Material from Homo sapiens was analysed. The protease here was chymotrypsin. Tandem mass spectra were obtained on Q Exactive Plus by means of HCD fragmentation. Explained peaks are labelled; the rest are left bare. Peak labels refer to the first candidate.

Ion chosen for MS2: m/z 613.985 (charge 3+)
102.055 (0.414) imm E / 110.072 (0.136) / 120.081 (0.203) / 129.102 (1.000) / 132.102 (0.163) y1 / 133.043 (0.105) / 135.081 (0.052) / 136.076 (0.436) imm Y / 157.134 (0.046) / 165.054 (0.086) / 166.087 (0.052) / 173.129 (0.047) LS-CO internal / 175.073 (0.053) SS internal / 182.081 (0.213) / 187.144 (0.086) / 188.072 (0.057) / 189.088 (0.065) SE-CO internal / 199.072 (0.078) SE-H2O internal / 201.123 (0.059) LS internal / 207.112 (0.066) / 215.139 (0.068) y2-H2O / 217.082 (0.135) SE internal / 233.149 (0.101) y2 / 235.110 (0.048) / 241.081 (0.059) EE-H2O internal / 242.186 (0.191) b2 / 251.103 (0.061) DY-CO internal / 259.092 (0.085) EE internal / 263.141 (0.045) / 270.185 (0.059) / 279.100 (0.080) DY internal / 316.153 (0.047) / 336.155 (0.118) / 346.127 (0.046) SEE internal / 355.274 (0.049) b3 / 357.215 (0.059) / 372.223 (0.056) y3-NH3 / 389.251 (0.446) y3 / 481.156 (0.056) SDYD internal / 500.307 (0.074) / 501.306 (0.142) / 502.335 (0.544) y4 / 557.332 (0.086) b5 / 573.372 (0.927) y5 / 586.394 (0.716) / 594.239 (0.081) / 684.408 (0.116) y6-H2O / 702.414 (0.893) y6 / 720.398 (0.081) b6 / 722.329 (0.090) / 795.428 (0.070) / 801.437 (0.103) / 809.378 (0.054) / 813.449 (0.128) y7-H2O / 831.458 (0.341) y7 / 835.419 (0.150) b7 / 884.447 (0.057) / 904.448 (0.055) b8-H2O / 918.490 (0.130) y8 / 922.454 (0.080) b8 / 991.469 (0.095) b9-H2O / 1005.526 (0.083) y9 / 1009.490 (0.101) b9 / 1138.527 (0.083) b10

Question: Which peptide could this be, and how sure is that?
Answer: IKLSDYDSSEEAIRTL (confidence 0.98)

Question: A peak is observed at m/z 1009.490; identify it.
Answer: You are looking at b9 at m/z 1009.490, which corresponds to the first 9 residues (IKLSDYDSS), charge 1+.

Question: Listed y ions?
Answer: y1, y2, y3, y4, y5, y6, y7, y8 and y9.

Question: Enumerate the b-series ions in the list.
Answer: b2, b3, b5, b6, b7, b8, b9 and b10.

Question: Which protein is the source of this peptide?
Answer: Superkiller complex protein 3 (SKIC3, Q6PGP7), residues 361 to 376.